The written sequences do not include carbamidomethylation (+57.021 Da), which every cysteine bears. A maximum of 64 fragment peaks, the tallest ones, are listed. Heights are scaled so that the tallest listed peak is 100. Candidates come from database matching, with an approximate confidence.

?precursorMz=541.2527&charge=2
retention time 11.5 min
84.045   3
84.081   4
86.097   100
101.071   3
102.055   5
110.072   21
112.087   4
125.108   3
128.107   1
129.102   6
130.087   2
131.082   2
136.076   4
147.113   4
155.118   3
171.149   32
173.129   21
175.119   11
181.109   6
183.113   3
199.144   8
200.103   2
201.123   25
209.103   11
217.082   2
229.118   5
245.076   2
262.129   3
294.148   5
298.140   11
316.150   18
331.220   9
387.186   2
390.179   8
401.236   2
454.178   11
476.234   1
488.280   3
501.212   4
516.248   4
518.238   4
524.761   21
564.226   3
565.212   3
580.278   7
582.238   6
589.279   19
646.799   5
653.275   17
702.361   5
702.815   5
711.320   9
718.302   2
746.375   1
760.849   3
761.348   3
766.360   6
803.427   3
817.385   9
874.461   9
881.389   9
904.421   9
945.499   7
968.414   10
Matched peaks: y1+ +K (147.113), y2+ +M[Oxidation] (294.148), y3+ +C (454.178), y4+ +Q (582.238), y5+ +A (653.275), y6+ +L (766.360), y7+ +D (881.389), y8+ +S (968.414), b2+ +LS (201.123), b3+ +D (316.150), y1-H2O+ (129.102), y1-NH3+ (130.087), y3-CH4SO+ (390.179), y4-CH4SO+ (518.238), y4-H2O+ (564.226), y4-NH3+ (565.212), y5-CH4SO+ (589.279), y6-CH4SO+ (702.361), y7-CH4SO+ (817.385), y8-CH4SO+ (904.421), b2-H2O+ (183.113), b3-H2O+ (298.140), a2+ (173.129), internal AQ (200.103), internal DL (229.118), internal SDLA (387.186), immonium Q-NH3 (84.045), immonium K-NH3 (84.081), immonium L/I (86.097), immonium Q (101.071)
Putative IDs:
* LSDLAQCM[Oxidation]K, near certain
Mods: oxidation on M8
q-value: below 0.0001
Protein: OmpA family protein (MXAN_5152, Q1D218)
Taxon: Myxococcus xanthus

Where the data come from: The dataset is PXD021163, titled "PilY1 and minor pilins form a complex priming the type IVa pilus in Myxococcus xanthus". Sample source (organism): Myxococcus xanthus DK 1622. Sample conditions: strain: DK1622 derivative. Enzymatic digestion was performed using trypsin. The instrument used was Q Exactive.